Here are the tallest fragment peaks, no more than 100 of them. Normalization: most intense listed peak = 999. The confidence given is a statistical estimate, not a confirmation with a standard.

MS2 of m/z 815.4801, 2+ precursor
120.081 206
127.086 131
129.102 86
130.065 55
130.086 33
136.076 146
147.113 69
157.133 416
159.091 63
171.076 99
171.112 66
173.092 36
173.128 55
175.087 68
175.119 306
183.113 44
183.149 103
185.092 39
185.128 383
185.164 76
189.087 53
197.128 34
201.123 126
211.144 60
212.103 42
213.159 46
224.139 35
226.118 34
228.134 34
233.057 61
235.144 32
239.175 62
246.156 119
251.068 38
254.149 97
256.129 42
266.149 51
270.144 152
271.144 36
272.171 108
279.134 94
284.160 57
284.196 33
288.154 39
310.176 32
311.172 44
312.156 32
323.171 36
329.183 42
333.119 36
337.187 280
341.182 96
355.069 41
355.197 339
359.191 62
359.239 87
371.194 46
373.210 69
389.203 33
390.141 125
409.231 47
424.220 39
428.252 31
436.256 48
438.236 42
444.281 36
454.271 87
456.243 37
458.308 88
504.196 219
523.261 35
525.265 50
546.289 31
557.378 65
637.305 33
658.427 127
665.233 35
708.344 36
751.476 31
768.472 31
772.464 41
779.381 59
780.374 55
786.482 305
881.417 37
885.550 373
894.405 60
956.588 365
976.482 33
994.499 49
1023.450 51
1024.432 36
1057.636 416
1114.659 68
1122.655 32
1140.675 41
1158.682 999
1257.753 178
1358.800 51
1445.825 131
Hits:
* AISTVTTAVQTVVIAR [confident]
Mods: none | Chemical formula: C71H128N20O23 | Share of listed intensity explained: 61% | Organism: Salpingoeca rosetta
Fragment annotation:
175.119 → y1
246.156 → y2
359.239 → y3
458.308 → y4
557.378 → y5
658.427 → y6
786.482 → y7
885.550 → y8
956.588 → y9
1057.636 → y10
1158.682 → y11
1257.753 → y12
1358.800 → y13
1445.825 → y14
185.128 → b2
373.210 → b4
768.472 → y7-H2O
1140.675 → y11-H2O
254.149 → b3-H2O
355.197 → b4-H2O
157.133 → a2
171.076 → int ST-H2O
171.112 → int AV
173.092 → int TA
173.128 → int IS-CO
183.113 → int IS-H2O
185.164 → int VI-CO
189.087 → int ST
201.123 → int IS
213.159 → int VI
228.134 → int VQ
270.144 → int STV-H2O
284.196 → int VIA
288.154 → int STV
311.172 → int VQT-H2O
329.183 → int VQT
389.203 → int STVT
428.252 → int VQTV

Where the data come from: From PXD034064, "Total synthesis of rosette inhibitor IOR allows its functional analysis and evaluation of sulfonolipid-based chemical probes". enzyme=trypsin.